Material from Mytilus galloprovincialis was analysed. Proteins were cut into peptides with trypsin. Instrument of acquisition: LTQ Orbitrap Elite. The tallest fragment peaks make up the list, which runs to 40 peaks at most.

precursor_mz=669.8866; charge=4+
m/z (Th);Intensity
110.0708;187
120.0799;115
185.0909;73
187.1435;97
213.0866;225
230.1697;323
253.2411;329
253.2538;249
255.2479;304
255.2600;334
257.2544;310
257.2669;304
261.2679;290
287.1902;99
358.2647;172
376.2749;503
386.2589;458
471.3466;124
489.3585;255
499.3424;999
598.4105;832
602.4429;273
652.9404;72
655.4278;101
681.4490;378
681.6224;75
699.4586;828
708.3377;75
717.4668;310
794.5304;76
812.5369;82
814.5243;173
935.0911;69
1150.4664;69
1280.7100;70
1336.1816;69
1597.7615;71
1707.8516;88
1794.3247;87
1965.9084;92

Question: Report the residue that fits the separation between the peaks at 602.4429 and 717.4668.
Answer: Here the gap is 115.0239, a match for aspartate (D) with its residue mass of 115.0269.

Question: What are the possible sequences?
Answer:
1. (tmt)-GVIVTILDDGIERDHPDLIK(tmt) | 0.99

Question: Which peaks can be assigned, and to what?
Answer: {"y_1 +K(tmt)": 376.2749, "y_2 +I": 489.3585, "y_3 +L": 602.4429, "y_4 +D": 717.4668, "y_5 +P": 814.5243, "b_1 +(tmt)-G": 287.1902, "b_2 +V": 386.2589, "b_3 +I": 499.3424, "b_4 +V": 598.4105, "b_5 +T": 699.4586, "b_6 +I": 812.5369, "b_5-H2O": 681.4490, "b_6-H2O": 794.5304, "a_2": 358.2647, "a_3": 471.3466, "internal PD-CO": 185.0909, "internal PD": 213.0866, "H immonium": 110.0708, "intact tag": 230.1697}